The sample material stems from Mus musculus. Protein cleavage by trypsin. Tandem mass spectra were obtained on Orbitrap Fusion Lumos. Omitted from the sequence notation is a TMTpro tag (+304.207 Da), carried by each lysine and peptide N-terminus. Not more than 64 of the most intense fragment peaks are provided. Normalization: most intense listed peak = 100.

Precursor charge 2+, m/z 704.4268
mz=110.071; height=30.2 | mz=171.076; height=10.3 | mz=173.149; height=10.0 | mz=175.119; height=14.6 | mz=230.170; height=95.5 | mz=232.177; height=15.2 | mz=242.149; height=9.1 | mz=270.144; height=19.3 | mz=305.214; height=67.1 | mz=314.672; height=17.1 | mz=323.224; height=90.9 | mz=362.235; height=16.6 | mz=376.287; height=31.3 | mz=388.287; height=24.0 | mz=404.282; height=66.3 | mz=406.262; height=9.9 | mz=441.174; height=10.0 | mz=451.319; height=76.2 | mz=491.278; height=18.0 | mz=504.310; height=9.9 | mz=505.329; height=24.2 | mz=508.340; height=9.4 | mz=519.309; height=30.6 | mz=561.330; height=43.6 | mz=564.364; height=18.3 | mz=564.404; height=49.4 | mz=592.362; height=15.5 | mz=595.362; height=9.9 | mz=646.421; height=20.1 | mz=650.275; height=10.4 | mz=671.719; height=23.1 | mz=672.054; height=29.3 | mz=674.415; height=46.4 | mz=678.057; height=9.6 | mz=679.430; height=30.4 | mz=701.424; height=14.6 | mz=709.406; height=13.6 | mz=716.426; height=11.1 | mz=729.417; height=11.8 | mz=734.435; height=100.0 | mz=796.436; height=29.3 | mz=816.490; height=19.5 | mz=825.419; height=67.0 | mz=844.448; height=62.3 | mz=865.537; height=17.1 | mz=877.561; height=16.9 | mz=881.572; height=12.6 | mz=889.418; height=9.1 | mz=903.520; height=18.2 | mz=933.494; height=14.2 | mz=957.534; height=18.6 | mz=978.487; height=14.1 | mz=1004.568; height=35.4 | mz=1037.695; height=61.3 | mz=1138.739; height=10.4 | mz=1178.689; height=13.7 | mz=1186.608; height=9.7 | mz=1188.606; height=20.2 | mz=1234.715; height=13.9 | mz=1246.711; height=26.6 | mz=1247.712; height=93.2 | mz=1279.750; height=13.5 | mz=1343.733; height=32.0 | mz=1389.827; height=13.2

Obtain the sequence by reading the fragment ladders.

The 2+ precursor ion, m/z 704.4268, has neutral mass 1406.839 Da.

y ladder as read from the C-terminus, with water plus a proton (19.018) as the base:
y1 451.319: +432.301 = K(+304.21)
y2 564.404: +113.085 = L/I
y3 679.430: +115.026 = D
y4 816.490: +137.060 = H
y5 903.520: +87.030 = S
y6 1004.568: +101.048 = T
Final y -> MH+: 403.28 = V with the terminal +304.21

b series | from N-terminus | start H+ (1.007):
b1 404.282: +403.275 = V with the terminal +304.21
b2 505.329: +101.047 = T
b3 592.362: +87.033 = S
b4 729.417: +137.055 = H
b5 844.448: +115.031 = D
b6 957.534: +113.086 = L/I
How far from the last b ion to MH+ minus water? 432.30 = K(+304.21)

The matching sequence is VTSHDLK, which has a calculated mass of 1406.838 Da. The masses do not tell L from I, so that choice is not read from the ladders.

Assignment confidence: 99%
Identified fragments:
| m/z | ion |
|---|---|
| 451.319 | y1 |
| 564.404 | y2 |
| 679.430 | y3 |
| 816.490 | y4 |
| 903.520 | y5 |
| 1004.568 | y6 |
| 404.282 | b1 |
| 505.329 | b2 |
| 592.362 | b3 |
| 729.417 | b4 |
| 844.448 | b5 |
| 957.534 | b6 |
| 376.287 | a1 |
| 564.364 | a3 |
| 701.424 | a4 |
| 441.174 | internal TSHD |
| 110.071 | imm(H) |
| 305.214 | cleaved tag |